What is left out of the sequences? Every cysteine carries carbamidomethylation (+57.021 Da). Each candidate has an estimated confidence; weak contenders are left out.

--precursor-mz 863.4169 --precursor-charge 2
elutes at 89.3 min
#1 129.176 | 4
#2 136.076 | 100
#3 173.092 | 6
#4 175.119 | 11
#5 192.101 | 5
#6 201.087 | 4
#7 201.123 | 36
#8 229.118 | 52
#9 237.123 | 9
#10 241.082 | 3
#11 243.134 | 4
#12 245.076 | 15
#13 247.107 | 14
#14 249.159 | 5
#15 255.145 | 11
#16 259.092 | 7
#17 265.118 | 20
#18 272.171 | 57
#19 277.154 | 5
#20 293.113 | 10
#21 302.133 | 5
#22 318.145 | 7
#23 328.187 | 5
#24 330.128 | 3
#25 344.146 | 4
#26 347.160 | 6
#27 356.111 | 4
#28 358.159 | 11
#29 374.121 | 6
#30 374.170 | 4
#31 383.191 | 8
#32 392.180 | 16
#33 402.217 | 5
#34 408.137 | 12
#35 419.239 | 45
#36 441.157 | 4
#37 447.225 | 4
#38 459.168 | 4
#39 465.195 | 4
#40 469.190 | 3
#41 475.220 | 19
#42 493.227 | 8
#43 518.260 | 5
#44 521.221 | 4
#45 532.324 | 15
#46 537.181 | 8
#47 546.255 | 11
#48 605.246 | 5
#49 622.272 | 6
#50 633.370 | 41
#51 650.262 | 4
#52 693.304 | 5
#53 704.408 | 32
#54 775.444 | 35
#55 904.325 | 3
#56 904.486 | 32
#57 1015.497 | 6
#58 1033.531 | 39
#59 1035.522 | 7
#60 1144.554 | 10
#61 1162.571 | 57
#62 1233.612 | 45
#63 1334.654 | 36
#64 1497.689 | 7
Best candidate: DLYTAEEEAATLFPR
Confidence: secure, 99%
Formula: C77H116N18O27
Matched intensity: 83%
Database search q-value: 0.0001
Protein: Chromodomain-helicase-DNA-binding protein 6 (CHD6, Q8TD26)
Observed mass: 1724.819 Da
Order not fixed by the main ion series: D1-L2
Ion assignments:
175.119	y1
272.171	y2
419.239	y3
532.324	y4
633.370	y5
704.408	y6
775.444	y7
904.486	y8
1033.531	y9
1162.571	y10
1233.612	y11
1334.654	y12
229.118	b2
392.180	b3
493.227	b4
693.304	b6
255.145	y2-NH3
402.217	y3-NH3
1144.554	y10-H2O
374.170	b3-H2O
475.220	b4-H2O
546.255	b5-H2O
201.123	a2
173.092	internal TA
201.087	internal AE
237.123	internal YT-CO
241.082	internal EE-H2O
247.107	internal YT-H2O
249.159	internal LY-CO
259.092	internal EE
265.118	internal YT
277.154	internal LY
302.133	internal TAE
330.128	internal AEE
459.168	internal AEEE
465.195	internal YTAE
136.076	imm. Y

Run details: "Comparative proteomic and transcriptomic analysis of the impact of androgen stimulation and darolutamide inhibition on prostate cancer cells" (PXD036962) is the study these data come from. The sample was prepared from Homo sapiens. The digest was prepared with trypsin. MS/MS on Q Exactive Plus, fragmentation by HCD.